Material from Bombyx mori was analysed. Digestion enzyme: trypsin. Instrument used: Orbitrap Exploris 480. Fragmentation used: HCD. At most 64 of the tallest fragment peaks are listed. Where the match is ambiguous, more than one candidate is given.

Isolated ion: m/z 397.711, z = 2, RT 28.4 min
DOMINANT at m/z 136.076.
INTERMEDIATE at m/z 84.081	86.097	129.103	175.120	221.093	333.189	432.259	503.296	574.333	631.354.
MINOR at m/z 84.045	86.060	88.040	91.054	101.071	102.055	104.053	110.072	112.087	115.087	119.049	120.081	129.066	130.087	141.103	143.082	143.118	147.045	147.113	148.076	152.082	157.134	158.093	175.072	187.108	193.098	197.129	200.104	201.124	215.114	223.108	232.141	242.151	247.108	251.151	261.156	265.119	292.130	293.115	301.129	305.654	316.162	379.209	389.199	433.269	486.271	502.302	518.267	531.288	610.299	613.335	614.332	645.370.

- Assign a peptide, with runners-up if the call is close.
  YGAAVTGR
Posterior probability: 0.99
Close rivals: nothing close

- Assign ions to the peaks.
  Imm-Y at 136.076, y7 at 631.354, b2 at 221.093, y5 at 503.296, y6 at 574.333, y4 at 432.259, y3 at 333.189, y1 at 175.120, b3 at 292.130, a2 at 193.098, internal VT at 201.124, y3-NH3 at 316.162, y7-NH3 at 614.332, internal GA-CO at 101.071, y1-NH3 at 158.093, internal AA-CO at 115.087, precursor-NH3++ at 389.199, y2 at 232.141, internal GA at 129.066, Imm-R-NH3 at 112.087, internal GAA at 200.104, y5-NH3 at 486.271, y2-NH3 at 215.114, internal AAV at 242.151, internal AA at 143.082